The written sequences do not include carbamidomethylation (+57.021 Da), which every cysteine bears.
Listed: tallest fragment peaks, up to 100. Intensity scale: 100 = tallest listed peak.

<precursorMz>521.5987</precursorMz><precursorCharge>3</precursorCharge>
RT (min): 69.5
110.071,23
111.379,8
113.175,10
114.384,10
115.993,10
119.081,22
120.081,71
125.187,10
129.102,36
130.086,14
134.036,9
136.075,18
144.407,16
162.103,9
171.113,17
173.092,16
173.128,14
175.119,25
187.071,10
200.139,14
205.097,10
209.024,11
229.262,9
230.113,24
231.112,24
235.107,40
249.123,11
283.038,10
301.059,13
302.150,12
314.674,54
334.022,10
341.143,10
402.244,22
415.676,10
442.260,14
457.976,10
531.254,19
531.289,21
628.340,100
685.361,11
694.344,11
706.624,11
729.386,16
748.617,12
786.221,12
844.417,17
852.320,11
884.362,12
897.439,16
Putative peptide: TQFTAVADTPENLR
How sure: 0.99
Elemental formula: C67H107N19O24; Theoretical neutral mass: 1561.7736 Da; Explained intensity: 51%; Backbone bonds with an ion: 7 of 13; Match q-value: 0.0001; Protein: LIM and SH3 domain protein 1 (LASP1, A0A671W8L0); Protein's organism: Sparus aurata
Peak identities: immonium F = 120.081, internal AV = 171.113, internal TA = 173.092, y1 = 175.119, internal AD = 187.071, b2 = 230.113, internal FT-H2O = 231.112, internal FT = 249.123, y5 2+ = 314.674, internal PEN = 341.143, y3 = 402.244, b5-H2O = 531.254, y4 = 531.289, y5 = 628.340, y6 = 729.386, y7 = 844.417, y8-H2O = 897.439

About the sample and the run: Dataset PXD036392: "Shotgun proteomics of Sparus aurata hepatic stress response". The sample material stems from Sparus aurata. Conditions of this sample: material: liver; trial: overcrowding; time: 54 days. Proteolysis was carried out with trypsin. Acquired on Q Exactive.